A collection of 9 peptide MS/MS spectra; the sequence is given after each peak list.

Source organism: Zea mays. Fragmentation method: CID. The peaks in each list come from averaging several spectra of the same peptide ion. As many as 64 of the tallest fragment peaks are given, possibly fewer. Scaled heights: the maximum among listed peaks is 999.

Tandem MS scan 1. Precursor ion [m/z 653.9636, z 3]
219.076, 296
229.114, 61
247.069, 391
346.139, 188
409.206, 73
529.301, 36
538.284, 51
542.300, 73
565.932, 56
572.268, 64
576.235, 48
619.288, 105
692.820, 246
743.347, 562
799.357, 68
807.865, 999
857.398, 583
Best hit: DMVETFERPFEMC(cam)IR (90%)
What each peak is:
y12 2+	807.87
y13 2+	857.40
y11 2+	743.35
b2	247.07
a2	219.08
y10 2+	692.82
b3	346.14
y9 2+	619.29
y12-NH3 2+	799.36
internal VE	229.11

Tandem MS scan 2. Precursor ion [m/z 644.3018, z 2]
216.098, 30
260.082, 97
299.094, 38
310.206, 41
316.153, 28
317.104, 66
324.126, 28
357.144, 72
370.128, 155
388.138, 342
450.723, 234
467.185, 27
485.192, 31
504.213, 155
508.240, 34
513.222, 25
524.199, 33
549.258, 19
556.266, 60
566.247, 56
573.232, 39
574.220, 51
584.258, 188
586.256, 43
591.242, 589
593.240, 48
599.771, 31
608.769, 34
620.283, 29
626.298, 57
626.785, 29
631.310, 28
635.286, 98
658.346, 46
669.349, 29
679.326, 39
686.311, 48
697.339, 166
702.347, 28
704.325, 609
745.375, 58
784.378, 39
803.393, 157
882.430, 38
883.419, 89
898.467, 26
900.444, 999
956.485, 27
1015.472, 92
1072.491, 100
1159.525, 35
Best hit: AGSGDPVLSFNSH (99%)
What each peak is:
y8	900.44
y6	704.33
y5	591.24
b5	388.14
y8 2+	450.72
b7	584.26
b8	697.34
y7	803.39
b5-H2O	370.13
y4	504.21
y10	1072.49
prec-H2O 2+	635.29
internal SGD	260.08
y9	1015.47
y8-NH3	883.42
y3	357.14
internal GSGD	317.10
a7	556.27
b7-H2O	566.25
y5-NH3	574.22
y6-H2O	686.31
internal PVLSFN	658.35
internal PVL	310.21
b9	784.38
b8-H2O	679.33
y5-H2O	573.23
y8-H2O	882.43
y11	1159.53
y12 2+	608.77
y9 2+	508.24
y12-H2O 2+	599.77
b6	485.19
b3	216.10
a8	669.35
b6-H2O	467.19

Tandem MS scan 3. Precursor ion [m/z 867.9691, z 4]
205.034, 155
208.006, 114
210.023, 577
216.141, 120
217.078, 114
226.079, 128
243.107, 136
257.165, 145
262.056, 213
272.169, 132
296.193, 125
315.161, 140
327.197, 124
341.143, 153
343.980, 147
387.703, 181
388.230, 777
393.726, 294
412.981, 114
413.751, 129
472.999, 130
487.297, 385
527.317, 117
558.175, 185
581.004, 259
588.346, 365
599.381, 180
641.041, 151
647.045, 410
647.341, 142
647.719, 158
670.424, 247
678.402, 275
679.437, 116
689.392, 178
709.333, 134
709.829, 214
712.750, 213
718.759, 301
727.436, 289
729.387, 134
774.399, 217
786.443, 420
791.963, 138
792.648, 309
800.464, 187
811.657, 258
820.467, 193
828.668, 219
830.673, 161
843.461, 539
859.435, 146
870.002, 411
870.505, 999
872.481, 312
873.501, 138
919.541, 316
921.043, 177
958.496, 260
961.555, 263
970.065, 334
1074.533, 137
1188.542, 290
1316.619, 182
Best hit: ATKKAVAVLKGASEVEGVVTLTQDDDGPTTVNVR (99%)
What each peak is:
y3	388.23
y8	843.46
y7	786.44
b18 2+	870.00
b20 3+	647.05
y4	487.30
y5	588.35
b20 2+	970.07
b19 2+	919.54
y7 2+	393.73
y11	1188.54
b15 2+	727.44
b20-NH3 2+	961.56
y9	958.50
b7	670.42
y13 2+ 13C	709.83
b17 2+	820.47
y12	1316.62
b6	599.38
y6	689.39
b8 3+	257.17
internal TVN	315.16
b16 2+	791.96
y13 2+	709.33
b7-NH3 2+	327.20
internal SE	217.08

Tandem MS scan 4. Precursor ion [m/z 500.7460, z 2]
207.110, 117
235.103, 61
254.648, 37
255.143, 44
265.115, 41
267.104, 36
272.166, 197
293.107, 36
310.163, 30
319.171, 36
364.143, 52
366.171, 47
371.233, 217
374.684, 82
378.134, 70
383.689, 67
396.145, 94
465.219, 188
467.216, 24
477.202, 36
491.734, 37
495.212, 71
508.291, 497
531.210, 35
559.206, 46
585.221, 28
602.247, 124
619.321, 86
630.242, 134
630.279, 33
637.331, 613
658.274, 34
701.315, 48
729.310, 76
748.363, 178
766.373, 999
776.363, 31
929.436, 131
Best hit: AYEEHVPR (99%)
What each peak is:
y6	766.37
y5	637.33
y4	508.29
y3	371.23
y2	272.17
y7 2+	465.22
y6-H2O	748.36
b5	630.24
y7	929.44
a5	602.25
a2	207.11
internal EEH	396.15
y5-H2O	619.32
y6-H2O 2+	374.68
b6	729.31
internal EEHV	495.21
internal EEH-H2O	378.13
y6 2+	383.69
b2	235.10
b3	364.14
a6	701.32
internal EHV	366.17
internal YEEH	559.21
y2-NH3	255.14
internal YE-CO	265.12
y4 2+	254.65
prec-H2O 2+	491.73
internal YE	293.11
internal EH	267.10
y5 2+	319.17
y5-H2O 2+	310.16

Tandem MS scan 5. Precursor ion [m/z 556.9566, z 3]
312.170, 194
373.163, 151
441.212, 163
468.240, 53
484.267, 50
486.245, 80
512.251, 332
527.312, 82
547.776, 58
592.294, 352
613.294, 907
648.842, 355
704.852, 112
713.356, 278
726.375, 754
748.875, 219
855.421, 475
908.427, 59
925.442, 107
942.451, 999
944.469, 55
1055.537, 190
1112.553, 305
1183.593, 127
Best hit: ATAELAGLSELTAEHR (99%)
What each peak is:
y8	942.45
y5	613.29
y6	726.38
y7	855.42
y12 2+	648.84
y11 2+	592.29
y4	512.25
y10	1112.55
y13 2+	713.36
y14 2+	748.88
y2	312.17
y9	1055.54
y3	441.21
b4	373.16
y11	1183.59
y13-NH3 2+	704.85
b10-H2O	925.44
b5	486.25
y10-H2O 2+	547.78
b5-H2O	468.24

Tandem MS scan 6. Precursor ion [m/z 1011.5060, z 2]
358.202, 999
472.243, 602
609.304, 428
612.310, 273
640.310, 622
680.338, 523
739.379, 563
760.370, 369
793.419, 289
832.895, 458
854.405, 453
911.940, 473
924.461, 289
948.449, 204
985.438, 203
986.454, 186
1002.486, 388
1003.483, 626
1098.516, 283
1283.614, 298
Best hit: AQGVFHVDMIMLAHNPGGK (99%)
What each peak is:
y4	358.20
b6	640.31
y5	472.24
b7	739.38
y7	680.34
y17 2+	911.94
b15 2+	832.90
b8	854.41
y6	609.30
prec-H2O 2+	1002.49
y14 2+	760.37
y12	1283.61
y9	924.46
y8	793.42
b10	1098.52
a6	612.31
b9	985.44
b9 13C	986.45

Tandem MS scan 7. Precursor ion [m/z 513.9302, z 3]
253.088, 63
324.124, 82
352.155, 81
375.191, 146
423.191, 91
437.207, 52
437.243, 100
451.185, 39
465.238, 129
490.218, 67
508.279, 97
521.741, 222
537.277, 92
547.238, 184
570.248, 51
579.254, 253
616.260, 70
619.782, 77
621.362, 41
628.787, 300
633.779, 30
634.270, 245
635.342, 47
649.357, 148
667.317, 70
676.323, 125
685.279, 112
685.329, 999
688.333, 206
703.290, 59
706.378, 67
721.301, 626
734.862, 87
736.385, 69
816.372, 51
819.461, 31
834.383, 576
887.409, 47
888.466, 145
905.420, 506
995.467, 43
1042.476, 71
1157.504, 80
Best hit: AVLVDHALSSGDAER (99%)
What each peak is:
y13 2+	685.33
y7	721.30
y8	834.38
y9	905.42
y12 2+	628.79
y11 2+	579.25
y6	634.27
y10 2+	521.74
y5	547.24
y3	375.19
internal LVDH	465.24
y13-H2O 2+	676.32
internal VDHA	423.19
y14 2+	734.86
internal DHA	324.12
internal VDH	352.16
y11	1157.50
y12-H2O 2+	619.78
y10	1042.48
y6-H2O	616.26
b7	706.38
y4	490.22
internal DH	253.09
y7-H2O	703.29
internal DHAL	437.21
y11-H2O 2+	570.25
y8-H2O	816.37
b6	635.34
y9-H2O	887.41
b8	819.46

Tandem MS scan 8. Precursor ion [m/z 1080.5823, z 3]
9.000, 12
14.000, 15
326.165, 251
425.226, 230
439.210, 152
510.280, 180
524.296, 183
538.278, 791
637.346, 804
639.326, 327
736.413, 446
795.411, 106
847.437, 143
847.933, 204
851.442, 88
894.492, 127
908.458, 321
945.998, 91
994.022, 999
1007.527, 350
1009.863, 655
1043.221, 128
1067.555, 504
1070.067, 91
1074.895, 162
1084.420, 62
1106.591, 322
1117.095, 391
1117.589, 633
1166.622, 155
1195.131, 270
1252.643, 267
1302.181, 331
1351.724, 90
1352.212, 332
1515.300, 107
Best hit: (ac)-AVPEVVVDGVVFPPVARPPGSAGSHFLGGAGVR (90%)
What each peak is:
y21 2+	994.02
b6	637.35
b5	538.28
y31 3+	1009.86
y23 2+ 13C	1117.59
y22 2+	1067.56
b7	736.41
y23 2+	1117.10
b10	1007.53
y27 2+	1302.18
internal PEVVVD	639.33
b11	1106.59
b9	908.46
y25 2+	1195.13
y26 2+	1252.64
internal VPE	326.17
y18 2+ 13C	847.93
internal PEVVV	524.30
a5	510.28
prec-NH3 3+	1074.90
y24 2+	1166.62
b4	439.21
y18 2+	847.44
y28 2+	1351.72
b8	851.44

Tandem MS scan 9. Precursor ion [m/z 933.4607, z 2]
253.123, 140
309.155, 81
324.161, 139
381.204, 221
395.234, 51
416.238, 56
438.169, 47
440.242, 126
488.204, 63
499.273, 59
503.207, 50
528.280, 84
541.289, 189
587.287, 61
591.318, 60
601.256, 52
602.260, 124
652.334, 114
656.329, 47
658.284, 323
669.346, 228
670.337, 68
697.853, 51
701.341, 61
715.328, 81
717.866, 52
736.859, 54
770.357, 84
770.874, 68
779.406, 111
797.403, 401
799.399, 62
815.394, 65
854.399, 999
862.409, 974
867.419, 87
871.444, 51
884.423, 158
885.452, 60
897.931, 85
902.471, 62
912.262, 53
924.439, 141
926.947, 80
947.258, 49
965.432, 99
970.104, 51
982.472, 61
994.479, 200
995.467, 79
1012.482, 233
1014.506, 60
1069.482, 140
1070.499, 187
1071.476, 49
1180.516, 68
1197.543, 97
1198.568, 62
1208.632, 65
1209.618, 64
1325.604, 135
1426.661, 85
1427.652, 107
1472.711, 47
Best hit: AAPSLTQQSQPVGNYAPH (99%)
What each peak is:
y8	854.40
y16 2+	862.41
b8	797.40
y6	658.28
b10	1012.48
b7	669.35
b10-H2O	994.48
b6	541.29
y10 13C	1070.50
b9	884.42
prec-H2O 2+	924.44
y2	253.12
y10	1069.48
y3	324.16
y12	1325.60
b5	440.24
b7-NH3	652.33
b8-H2O	779.41
y13 13C	1427.65
y9-NH3	965.43
y11	1197.54
b9-NH3	867.42
y13	1426.66
y17 2+	897.93
y14 2+	770.36
b4-H2O	309.16
b10-NH3	995.47
y11-NH3	1180.52
b12	1208.63
b12 13C	1209.62
y9	982.47
y5	601.26